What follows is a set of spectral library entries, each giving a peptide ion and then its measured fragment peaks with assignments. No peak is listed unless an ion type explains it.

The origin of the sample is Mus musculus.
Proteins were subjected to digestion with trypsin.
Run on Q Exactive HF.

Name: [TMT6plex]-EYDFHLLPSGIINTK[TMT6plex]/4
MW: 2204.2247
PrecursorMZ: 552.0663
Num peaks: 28
110.0718 95 Imm-H
120.0811 5 Imm-F
167.0818 4 PS-H2O internal
171.1131 5 GI internal
185.0921 6 PS internal
224.1034 12 PSG-H2O internal
230.1706 19 intact tag
242.1138 15 PSG internal
287.1819 3 y3-H2O 2+
355.1979 5 LPSG internal
359.2127 4 b1
376.2762 33 y1
398.2196 5 FHL internal
461.2195 100 b5 2+
477.3239 27 y2
517.7620 31 b6 2+
573.3568 11 y3-H2O
574.3011 7 b7 2+
574.3442 19 y3-NH3
591.3674 39 y3
637.3041 51 b3
687.4232 4 y4-NH3
756.3776 5 a4
784.3729 86 b4
893.4380 8 a5
921.4328 27 b5
1034.5175 10 b6
1147.6000 7 b7
Certainty: firm, 99%

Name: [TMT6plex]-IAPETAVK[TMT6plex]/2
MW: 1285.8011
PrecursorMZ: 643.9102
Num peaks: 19
227.1028 5 PE internal
230.1705 100 intact tag
310.1405 4 PET-H2O internal
315.2598 29 a1
328.1503 6 PET internal
343.2547 43 b1
376.2763 32 y1
386.2975 7 a2
399.1880 6 APET internal
414.2919 29 b2
475.3450 12 y2
546.3831 9 y3
640.3896 5 b4
647.4309 12 y4
741.4346 5 b5
776.4745 4 y5
812.4738 6 b6
873.5262 24 y6
944.5641 12 y7
Certainty: firm, 99%

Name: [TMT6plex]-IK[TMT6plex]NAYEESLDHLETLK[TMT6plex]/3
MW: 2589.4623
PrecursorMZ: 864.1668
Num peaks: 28
110.0719 82 Imm-H
136.0761 8 Imm-Y
223.1559 9 HL-CO internal
225.0987 6 DH-CO internal
230.1707 100 intact tag
251.1508 9 HL internal
253.0936 11 DH internal
315.2599 10 a1
343.2549 11 b1
366.1781 6 LDH internal
376.2764 58 y1
443.3036 8 b4 2+
489.3608 21 y2
524.8328 10 b5 2+
589.3543 18 b6 2+
590.4086 30 y3
653.8758 21 b7 2+
688.3860 7 b8-H2O 2+
697.3912 19 b8 2+
701.4413 13 y4-H2O
719.4522 43 y4
811.4476 47 b10 2+
814.5597 7 b3
832.5369 25 y5
879.9775 7 b11 2+
969.5969 10 y6
1177.7014 7 b6
1621.8868 11 b10
Certainty: firm, 99%

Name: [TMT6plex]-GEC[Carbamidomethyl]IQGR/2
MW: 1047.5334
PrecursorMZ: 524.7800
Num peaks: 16
101.0717 10 Imm-Q
112.0876 15 Imm-R-NH3
133.0435 10 Imm-C(cam)
158.0928 24 y1-NH3
175.1194 34 y1
230.1708 100 intact tag
232.1409 8 y2
360.1997 8 y3
388.2400 9 a2
416.2351 27 b2
548.2719 26 a3
576.2666 66 b3
633.3159 15 y5
661.3559 22 a4
689.3509 18 b4
817.4095 9 b5
Certainty: good, 90%

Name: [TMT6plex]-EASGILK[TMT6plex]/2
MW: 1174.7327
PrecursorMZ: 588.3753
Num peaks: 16
230.1705 85 intact tag
331.2178 15 a1
359.2132 16 b1
359.2487 3 y1-NH3
376.2762 100 y1
402.2545 4 a2
430.2518 8 b2
489.3609 12 y2
517.2834 6 b3
574.3043 16 b4
659.3915 9 a5
659.4639 4 y4
687.3889 14 b5
746.5025 5 y5
800.4719 5 b6
817.5385 6 y6
Certainty: firm, 99%

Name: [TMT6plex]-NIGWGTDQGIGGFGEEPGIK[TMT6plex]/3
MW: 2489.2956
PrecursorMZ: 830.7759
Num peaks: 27
120.0812 30 Imm-F
155.0818 7 PG internal
177.1025 6 GF-CO internal
187.0715 9 GE internal
205.0975 6 GF internal
230.1705 37 intact tag
244.0929 5 DQ internal
316.1138 4 GEE internal
322.2208 8 y4 2+
344.2134 27 b1
376.2761 63 y1
429.3030 12 a2
457.2979 21 b2
489.3599 12 y2
514.3196 34 b3
546.3823 25 y3
643.4352 100 y4
672.4043 14 a4
700.3995 22 b4
754.4672 9 y5-H2O
757.4208 15 b5
772.4783 7 y5
858.4680 9 b6
958.5430 9 y7
973.4963 22 b7
1101.5508 8 b8
1158.5762 23 b9
Certainty: firm, 99%